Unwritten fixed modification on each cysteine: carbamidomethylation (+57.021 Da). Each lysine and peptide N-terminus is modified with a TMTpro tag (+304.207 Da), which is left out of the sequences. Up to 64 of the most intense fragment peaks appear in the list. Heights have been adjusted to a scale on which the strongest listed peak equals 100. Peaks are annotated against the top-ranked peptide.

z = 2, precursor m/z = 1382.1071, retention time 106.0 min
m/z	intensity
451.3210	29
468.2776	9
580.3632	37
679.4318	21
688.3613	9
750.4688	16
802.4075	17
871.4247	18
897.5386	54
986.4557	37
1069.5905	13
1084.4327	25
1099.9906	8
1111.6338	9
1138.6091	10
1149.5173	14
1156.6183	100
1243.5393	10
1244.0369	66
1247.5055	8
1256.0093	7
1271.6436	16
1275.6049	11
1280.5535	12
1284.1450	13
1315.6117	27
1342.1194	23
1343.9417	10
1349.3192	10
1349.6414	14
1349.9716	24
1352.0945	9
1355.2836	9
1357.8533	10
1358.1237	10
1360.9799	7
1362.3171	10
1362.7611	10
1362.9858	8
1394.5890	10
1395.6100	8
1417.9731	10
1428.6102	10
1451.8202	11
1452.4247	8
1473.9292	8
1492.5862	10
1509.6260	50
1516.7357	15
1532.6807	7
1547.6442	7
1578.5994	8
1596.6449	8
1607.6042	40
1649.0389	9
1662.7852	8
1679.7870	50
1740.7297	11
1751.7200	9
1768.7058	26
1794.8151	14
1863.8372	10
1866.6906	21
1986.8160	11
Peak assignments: 451.3210 [y1 +K]; 580.3632 [y2 +E]; 679.4318 [y3 +V]; 750.4688 [y4 +A]; 897.5386 [y5 +F]; 1069.5905 [y7 +GD]; 1156.6183 [y8 +S]; 1271.6436 [y9 +D]; 1516.7357 [y11 +MN]; 1679.7870 [y12 +Y]; 1794.8151 [y13 +D]; 468.2776 [b1 +Y]; 688.3613 [b3 +GY]; 802.4075 [b4 +N]; 1084.4327 [b6 +S[Phospho]D]; 1247.5055 [b7 +Y]; 1492.5862 [b9 +MN]; 1607.6042 [b10 +D]; 1866.6906 [b13 +SGD]; 1138.6091 [y8-H2O]; 1863.8372 [y14-H3PO4]; 871.4247 [b5-H3PO4]; 986.4557 [b6-H3PO4]; 1149.5173 [b7-H3PO4]; 1280.5535 [b8-H3PO4]; 1394.5890 [b9-H3PO4]; 1509.6260 [b10-H3PO4]; 1768.7058 [b13-H3PO4]; 1986.8160 [b15-H3PO4]
Match: YGYNS[Phospho]DYMNDSGDFAVEK
Confidence: firm, 99%
Modified residues: phosphorylation on S5
Elemental formula: C106[13C]14H174N23[15N]4O43PS
Calculated mass: 2762.2068 Da
Precursor error: -2.6 ppm
Matched intensity: 62%
Bond coverage: 14 of 17
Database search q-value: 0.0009
Protein match: Ubiquitin carboxyl-terminal hydrolase 1, putative (PF3D7_0104300, Q8I296)
Organism: Plasmodium falciparum
Order not shown by the fragments: G2-Y3, M8-N9, G12-D13

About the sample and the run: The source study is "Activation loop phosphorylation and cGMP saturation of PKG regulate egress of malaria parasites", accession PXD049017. This sample is of Plasmodium falciparum 3D7 origin. Conditions of this sample: strain: 3D7; material: schizonts; treatment: compound 2 for 2 h then washout for 15 min; extract: phosphopeptides (SMOAC TiO2 and Fe-NTA), high pH reversed-phase fraction; tmt mix: PKG-GFP control, pkg T695A and pkg T695E lines (rapamycin treated), 3 biological x 2 technical replicates; fraction: 4. The enzyme used for digestion was trypsin. Data were collected with CID fragmentation on Orbitrap Eclipse.